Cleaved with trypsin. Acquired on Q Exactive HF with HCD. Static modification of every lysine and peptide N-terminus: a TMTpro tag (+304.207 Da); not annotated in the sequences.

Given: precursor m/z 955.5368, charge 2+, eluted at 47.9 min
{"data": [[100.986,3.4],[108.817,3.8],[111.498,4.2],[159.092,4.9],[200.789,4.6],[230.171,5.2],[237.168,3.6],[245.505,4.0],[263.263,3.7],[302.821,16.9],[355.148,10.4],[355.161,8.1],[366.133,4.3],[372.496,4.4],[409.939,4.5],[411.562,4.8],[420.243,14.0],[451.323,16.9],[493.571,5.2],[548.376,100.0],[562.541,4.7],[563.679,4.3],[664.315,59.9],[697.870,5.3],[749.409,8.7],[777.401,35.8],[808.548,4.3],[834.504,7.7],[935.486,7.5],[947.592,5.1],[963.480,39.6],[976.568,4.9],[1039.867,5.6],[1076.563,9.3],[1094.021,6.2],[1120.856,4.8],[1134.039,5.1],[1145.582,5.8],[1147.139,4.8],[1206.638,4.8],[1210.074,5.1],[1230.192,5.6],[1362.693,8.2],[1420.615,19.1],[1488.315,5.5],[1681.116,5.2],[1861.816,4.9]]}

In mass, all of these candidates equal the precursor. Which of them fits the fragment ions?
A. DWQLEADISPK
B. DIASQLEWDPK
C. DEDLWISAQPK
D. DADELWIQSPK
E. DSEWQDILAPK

Best fit: C
How many b and y ions does each candidate match? 4 for A, 4 for B, 10 for C, 4 for D and 4 for E.

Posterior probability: 99%
Fragment assignments: {"y2+": 548.38, "b3+": 664.32, "b5+": 963.48, "b4+": 777.40, "y1+": 451.32, "b1+": 420.24, "b6+": 1076.56, "a4+": 749.41, "b9+": 1362.69, "y5+": 834.50, "a5+": 935.49, "b7-H2O+": 1145.58, "y6+": 947.59, "imm W": 159.09}